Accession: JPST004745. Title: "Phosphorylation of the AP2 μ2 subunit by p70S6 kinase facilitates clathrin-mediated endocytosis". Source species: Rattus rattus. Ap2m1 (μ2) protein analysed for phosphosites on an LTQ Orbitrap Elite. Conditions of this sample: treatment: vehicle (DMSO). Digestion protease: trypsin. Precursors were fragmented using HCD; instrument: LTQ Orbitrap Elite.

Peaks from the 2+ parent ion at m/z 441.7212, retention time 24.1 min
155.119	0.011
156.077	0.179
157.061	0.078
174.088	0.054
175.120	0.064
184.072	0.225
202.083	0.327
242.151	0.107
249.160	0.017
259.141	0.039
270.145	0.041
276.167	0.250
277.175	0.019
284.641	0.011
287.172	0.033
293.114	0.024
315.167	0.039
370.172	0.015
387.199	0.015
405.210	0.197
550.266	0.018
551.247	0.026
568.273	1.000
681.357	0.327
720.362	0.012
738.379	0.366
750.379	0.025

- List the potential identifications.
  (cam)-SGIYETR, probability 0.90

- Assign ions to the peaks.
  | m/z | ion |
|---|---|
| 568.273 | y4 |
| 738.379 | y6 |
| 202.083 | b2 |
| 681.357 | y5 |
| 276.167 | y2 |
| 184.072 | b2-H2O |
| 405.210 | y3 |
| 175.120 | y1 |
| 174.088 | a2 |
| 259.141 | y2-NH3 |
| 315.167 | b3 |
| 287.172 | a3 |
| 551.247 | y4-NH3 |
| 293.114 | int. YE |
| 550.266 | y4-H2O |
| 387.199 | y3-H2O |
| 720.362 | y6-H2O |
| 284.641 | y4^2+ |